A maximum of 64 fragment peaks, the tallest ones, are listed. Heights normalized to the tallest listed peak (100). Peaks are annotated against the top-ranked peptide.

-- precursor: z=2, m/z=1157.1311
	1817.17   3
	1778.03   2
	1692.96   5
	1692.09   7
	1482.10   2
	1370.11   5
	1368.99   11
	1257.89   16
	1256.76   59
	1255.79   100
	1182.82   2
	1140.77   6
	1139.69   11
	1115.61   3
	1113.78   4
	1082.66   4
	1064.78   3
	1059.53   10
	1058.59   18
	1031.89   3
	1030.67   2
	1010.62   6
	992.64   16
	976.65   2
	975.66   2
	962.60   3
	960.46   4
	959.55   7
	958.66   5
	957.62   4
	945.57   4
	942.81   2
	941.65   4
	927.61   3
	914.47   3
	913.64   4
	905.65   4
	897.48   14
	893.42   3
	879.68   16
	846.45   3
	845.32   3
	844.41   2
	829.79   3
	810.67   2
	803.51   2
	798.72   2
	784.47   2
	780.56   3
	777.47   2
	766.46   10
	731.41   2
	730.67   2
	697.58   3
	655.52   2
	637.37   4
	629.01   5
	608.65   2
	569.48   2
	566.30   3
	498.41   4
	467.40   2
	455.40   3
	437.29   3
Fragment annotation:
y4	498.41
y5 +A	569.48
y7 +AH	777.47
y9 +NA	962.60
y12 +PPV	1255.79
y13 +I	1368.99
y16 +PLL	1692.09
b9	1058.59
b8-H2O	927.61
a9	1030.67
b9 iso1	1059.53
y12 iso1	1256.76
y13 iso1	1370.11
y16 iso1	1692.96
Putative peptide: YEDDVPLLIPPVNAAHAPLIR (strong)
Modified residues: none
Formula: C107H169N27O30
Calculated mass: 2312.2529 Da
Error: -2.3 ppm
Intensity explained: 51%
Bonds covered: 7 of 20
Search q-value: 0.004
Protein: aspartate-semialdehyde dehydrogenase (asd, Q1D7W5)
Residues: 118-138
Species: Myxococcus xanthus
Precursor neutral mass: 2312.248 Da
Order taken from the database: Y1-V5, P6-L8, P10-V12, N13-A14, A15-H16, P18-R21

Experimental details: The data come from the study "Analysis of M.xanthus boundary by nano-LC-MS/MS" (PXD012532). The specimen is from Myxococcus xanthus DK 1622. Recorded for this sample: strain: DK1622; material: colony cells from interaction zone; medium: CTT agar (1.5%); pairing: wild type with wild type (non-boundary); genotype: wild type. Digested with trypsin. MS2 spectra: CID, acquired on LTQ Orbitrap Velos. Expect fragment mass errors of up to 0.5 m/z.